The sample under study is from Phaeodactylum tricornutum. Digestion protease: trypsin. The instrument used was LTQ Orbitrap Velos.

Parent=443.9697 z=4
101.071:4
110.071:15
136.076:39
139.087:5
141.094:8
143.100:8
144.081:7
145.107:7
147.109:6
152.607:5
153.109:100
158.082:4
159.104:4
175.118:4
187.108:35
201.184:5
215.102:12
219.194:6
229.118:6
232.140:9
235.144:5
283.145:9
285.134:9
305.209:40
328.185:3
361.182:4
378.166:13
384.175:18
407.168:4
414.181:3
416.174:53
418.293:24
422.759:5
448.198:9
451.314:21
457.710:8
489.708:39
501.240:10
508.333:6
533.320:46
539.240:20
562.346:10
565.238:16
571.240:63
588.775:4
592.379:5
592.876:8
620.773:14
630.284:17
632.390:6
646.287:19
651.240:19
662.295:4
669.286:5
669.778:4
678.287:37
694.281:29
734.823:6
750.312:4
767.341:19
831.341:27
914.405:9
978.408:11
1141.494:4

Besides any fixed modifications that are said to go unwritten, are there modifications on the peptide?
Yes. On the peptide: an iTRAQ 8-plex tag on the N-terminus and oxidation on M9.

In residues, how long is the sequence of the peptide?
It contains 12 residues.

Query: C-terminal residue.
That is arginine (R).

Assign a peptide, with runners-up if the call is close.
(+304.21)-IDVYFHEGM(+15.99)EGR (very strong, 99%)

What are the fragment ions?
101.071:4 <none>
110.071:15 <imm H>
136.076:39 <imm Y>
139.087:5 <none>
141.094:8 <none>
143.100:8 <none>
144.081:7 <none>
145.107:7 <none>
147.109:6 <none>
152.607:5 <none>
153.109:100 <none>
158.082:4 <none>
159.104:4 <none>
175.118:4 <y1>
187.108:35 <internal DV-CO>
201.184:5 <none>
215.102:12 <internal DV>
219.194:6 <none>
229.118:6 <none>
232.140:9 <y2>
235.144:5 <none>
283.145:9 <none>
285.134:9 <internal FH>
305.209:40 <none>
328.185:3 <none>
361.182:4 <y3>
378.166:13 <internal DVY>
384.175:18 <y7-CH4SO(2+)>
407.168:4 <y7-H2O(2+)>
414.181:3 <y10(3+)>
416.174:53 <y7(2+)>
418.293:24 <b1>
422.759:5 <none>
448.198:9 <internal YFH>
451.314:21 <none>
457.710:8 <y8-CH4SO(2+)>
489.708:39 <y8(2+)>
501.240:10 <y5-CH4SO>
508.333:6 <none>
533.320:46 <b2>
539.240:20 <y9-CH4SO(2+)>
562.346:10 <none>
565.238:16 <y5>
571.240:63 <y9(2+)>
588.775:4 <y10-CH4SO(2+)>
592.379:5 <none>
592.876:8 <none>
620.773:14 <y10(2+)>
630.284:17 <y6-CH4SO>
632.390:6 <b3>
646.287:19 <y11-CH4SO(2+)>
651.240:19 <none>
662.295:4 <none>
669.286:5 <y11-H2O(2+)>
669.778:4 <y11-NH3(2+)>
678.287:37 <y11(2+)>
694.281:29 <y6>
734.823:6 <none>
750.312:4 <none>
767.341:19 <y7-CH4SO>
831.341:27 <y7>
914.405:9 <y8-CH4SO>
978.408:11 <y8>
1141.494:4 <none>